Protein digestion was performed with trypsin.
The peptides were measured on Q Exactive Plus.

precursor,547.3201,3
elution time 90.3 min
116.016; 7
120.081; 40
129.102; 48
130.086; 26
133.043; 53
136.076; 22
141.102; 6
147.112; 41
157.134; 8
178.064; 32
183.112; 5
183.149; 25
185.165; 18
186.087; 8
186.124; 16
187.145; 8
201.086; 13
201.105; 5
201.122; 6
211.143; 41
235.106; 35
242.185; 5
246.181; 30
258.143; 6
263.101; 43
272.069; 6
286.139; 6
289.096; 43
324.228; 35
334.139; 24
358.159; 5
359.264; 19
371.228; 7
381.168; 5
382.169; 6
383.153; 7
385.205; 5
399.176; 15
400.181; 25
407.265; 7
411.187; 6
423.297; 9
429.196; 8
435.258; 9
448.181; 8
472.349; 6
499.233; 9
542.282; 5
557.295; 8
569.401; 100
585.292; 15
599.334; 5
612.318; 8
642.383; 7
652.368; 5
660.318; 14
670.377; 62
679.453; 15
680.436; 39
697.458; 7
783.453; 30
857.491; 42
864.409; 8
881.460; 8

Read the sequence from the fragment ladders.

Converting the precursor at m/z 547.3201 (3+) to neutral mass gives 1638.938 Da.

y series (read from the C-terminus; start 19.018, water plus a proton):
y1 147.112: +128.094 = K
y2 246.181: +99.069 = V
y3 359.264: +113.083 = L/I
y4 472.349: +113.085 = L/I
y5 569.401: +97.052 = P
y6 697.458: +128.057 = Q
y7 857.491: +160.033 = C(+57.02)
Spacing between the final y ion and MH+: 782.45 = a gap of unknown composition

Start at 1.007 (a proton) and follow the b series from the N-terminus:
b2 242.185: +241.178 = a gap (could be K + L/I, in either order)
b3 371.228: +129.043 = E
b5 599.334: +228.106 = a gap (could be D + L/I, or E + V, or M + P, in either order)
b6 670.377: +71.043 = A
b7 783.453: +113.076 = L/I

What the steps support is [241.178]E[228.106]ALC[Carbamidomethyl]QPLLVK; they leave the rest open. L is written for L/I.

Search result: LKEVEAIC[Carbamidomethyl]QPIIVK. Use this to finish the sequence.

Gap 241.178 -> LK (241.179)
Gap 228.106 -> VE (228.111)
Its calculated mass is 1638.938 Da, and the precursor gives 1638.938.

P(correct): 0.99
Identified fragments:
129.10	y1-H2O
130.09	y1-NH3
133.04	immonium C(cam)
147.11	y1
242.19	b2
246.18	y2
324.23	PII internal
358.16	EVE internal
359.26	y3
371.23	b3
423.30	PIIV internal
429.20	EVEA internal
472.35	y4
499.23	IC[Carbamidomethyl]QP internal
569.40	y5
599.33	b5
642.38	a6
652.37	b6-H2O
670.38	b6
680.44	y6-NH3
697.46	y6
783.45	b7
857.49	y7